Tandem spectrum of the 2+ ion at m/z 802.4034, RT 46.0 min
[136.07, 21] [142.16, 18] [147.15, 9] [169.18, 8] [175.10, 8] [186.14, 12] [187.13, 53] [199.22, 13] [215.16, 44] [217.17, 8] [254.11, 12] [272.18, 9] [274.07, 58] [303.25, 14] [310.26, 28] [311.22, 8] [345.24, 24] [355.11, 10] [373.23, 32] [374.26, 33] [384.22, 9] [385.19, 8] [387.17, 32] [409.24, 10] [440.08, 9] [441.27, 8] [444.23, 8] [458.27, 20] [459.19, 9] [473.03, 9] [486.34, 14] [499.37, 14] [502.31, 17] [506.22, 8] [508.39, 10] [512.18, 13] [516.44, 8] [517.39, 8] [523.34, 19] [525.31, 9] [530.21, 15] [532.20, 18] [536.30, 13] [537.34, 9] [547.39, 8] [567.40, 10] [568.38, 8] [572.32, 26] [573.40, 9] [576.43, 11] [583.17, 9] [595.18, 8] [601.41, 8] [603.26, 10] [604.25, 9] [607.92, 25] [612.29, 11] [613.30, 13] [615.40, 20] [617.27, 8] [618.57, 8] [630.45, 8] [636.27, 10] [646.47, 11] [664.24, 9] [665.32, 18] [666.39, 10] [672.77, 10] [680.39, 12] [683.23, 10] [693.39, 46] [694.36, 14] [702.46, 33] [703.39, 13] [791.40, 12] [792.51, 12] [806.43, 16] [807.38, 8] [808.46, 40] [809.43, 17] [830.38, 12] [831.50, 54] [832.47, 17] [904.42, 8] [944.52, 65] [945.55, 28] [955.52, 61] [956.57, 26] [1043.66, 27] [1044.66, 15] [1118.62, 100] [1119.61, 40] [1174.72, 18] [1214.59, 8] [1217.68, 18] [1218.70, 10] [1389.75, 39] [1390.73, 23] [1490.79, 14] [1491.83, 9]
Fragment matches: 136.07 Y immonium, 147.15 y1, 187.13 a2, 215.16 b2, 254.11 b3-18, 272.18 b3, 310.26 y2, 387.17 b4, 409.24 y3, 458.27 a5, 486.34 b5, 523.34 y4, 618.57 y5-18, 636.27 y5, 693.39 y6, 694.36 y6 iso1, 791.40 y7-17, 808.46 y7, 809.43 y7 iso1, 955.52 y8, 956.57 y8 iso1, 1118.62 y9, 1119.61 y9 iso1, 1217.68 y10, 1218.70 y10 iso1, 1389.75 y12, 1390.73 y12 iso1, 1490.79 y13, 1491.83 y13 iso1
Potential peptides:
#1 ITGDVYFDGLNVYK, probability 0.99
PTMs: none; Elemental formula: C75H110N16O23; Calculated monoisotopic mass: 1602.7930 Da; Mass error: -0.5 ppm; Intensity explained: 42%; Backbone bonds with an ion: 13 of 13; Protein match: Phosphate ABC transporter, ATPase subunit (Ccel_2104, B8I416); Taxon: Ruminiclostridium cellulolyticum; Neutral mass: 1602.792 Da; Residues whose order the peaks leave open: none

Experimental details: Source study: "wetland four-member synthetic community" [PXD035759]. Sample details: organism: Ruminiclostridium cellulolyticum + Desulfovibrio vulgaris + Methanospirillum hungatei + Methanosaeta concilii; strain: H10 + Hildenborough + JF-1 + GP6; material: cells (quad-culture cell pellet); medium: modified VM medium with 10 g/L cellulose. Protein digestion was performed with trypsin. Instrument used: LTQ Orbitrap Elite. Fragmentation used: HCD. Expect fragment mass errors of up to 0.5 m/z.